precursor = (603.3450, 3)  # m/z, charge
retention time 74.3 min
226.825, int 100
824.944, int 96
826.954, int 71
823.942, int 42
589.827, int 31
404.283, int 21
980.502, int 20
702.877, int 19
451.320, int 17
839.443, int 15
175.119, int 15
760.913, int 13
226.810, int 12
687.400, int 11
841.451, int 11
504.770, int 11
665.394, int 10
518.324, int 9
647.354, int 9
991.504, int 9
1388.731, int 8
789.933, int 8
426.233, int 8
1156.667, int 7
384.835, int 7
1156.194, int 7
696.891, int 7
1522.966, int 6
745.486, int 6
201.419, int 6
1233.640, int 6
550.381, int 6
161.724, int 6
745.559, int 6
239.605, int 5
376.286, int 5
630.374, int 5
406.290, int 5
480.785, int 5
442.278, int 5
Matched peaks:
175.119: y1
376.286: a1
404.283: b1
504.770: y9++
589.827: y11++
630.374: b3
687.400: b4
702.877: y13++
991.504: y9-NH3
Peptide call: [TMTpro]-VPEGIGETAIVQIR + a sodium ion in place of a proton (+21.982 Da) (site open) (40%); none of these (60%)
Observed mass: 1807.013 Da

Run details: Cleaved with trypsin. MS used: Orbitrap Fusion Lumos.